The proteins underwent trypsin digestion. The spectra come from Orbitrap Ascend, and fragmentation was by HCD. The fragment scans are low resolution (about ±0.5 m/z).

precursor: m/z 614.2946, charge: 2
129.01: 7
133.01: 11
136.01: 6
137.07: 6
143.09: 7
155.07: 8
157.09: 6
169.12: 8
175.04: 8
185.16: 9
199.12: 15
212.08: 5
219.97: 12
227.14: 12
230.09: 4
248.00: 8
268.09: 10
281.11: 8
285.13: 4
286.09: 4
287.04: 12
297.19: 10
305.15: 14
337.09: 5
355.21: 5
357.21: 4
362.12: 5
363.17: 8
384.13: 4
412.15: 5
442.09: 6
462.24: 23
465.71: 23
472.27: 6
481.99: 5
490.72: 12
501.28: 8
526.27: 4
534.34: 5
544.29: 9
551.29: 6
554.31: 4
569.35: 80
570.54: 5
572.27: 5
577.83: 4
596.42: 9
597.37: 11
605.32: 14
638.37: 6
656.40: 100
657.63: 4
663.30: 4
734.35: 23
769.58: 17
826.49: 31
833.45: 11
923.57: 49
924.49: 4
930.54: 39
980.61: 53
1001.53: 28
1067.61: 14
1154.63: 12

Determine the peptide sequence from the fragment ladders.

Precursor m/z = 614.2946, charge = 2+, neutral mass = 1226.575 Da.

y series (read from the C-terminus; start 19.018, water plus a proton):
y? 185.16: +166.14 = an unresolved gap
y? 472.27: +287.11 = a gap, perhaps M + R, or T + W
y? 569.35: +97.08 = P
y? 656.40: +87.05 = S
y? 769.58: +113.18 = L/I
y? 826.49: +56.91 = G
y? 923.57: +97.08 = P
y? 980.61: +57.04 = G
y? 1067.61: +87.00 = S
MH+ - last y ion: 159.97 = C(+57.02)

For the b series, read from the N-terminus and start from a proton (1.007):
b2 248.00: +246.99 = a gap, perhaps C(+57.02) + S
b3 305.15: +57.15 = G
b? 572.27: +267.12 = an unresolved gap

Putting the steps together: C(+57.02)SGPGLSP{287.11}{166.14}. This is not a full sequence. Mass does not tell L from I, so L stands for either.

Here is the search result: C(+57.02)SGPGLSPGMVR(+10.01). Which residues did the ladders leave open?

287.11 = GMV (calculated 287.130)
166.14 = R(+10.01) (calculated 166.109)
Calculated mass 1226.578 Da; observed 1226.575 Da.

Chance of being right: 99%
Peaks accounted for:
- 133.01: a1
- 185.16: y1
- 230.09: b2-H2O
- 248.00: b2
- 287.04: b3-H2O
- 305.15: b3
- 384.13: b4-H2O
- 462.24: y9 2+
- 472.27: y4
- 490.72: y10 2+
- 534.34: y11 2+
- 544.29: a6
- 551.29: y5-H2O
- 554.31: b6-H2O
- 569.35: y5
- 570.54: y5 isotope
- 572.27: b6
- 605.32: precursor-H2O 2+
- 638.37: y6-H2O
- 656.40: y6
- 769.58: y7
- 826.49: y8
- 923.57: y9
- 924.49: y9 isotope
- 980.61: y10
- 1067.61: y11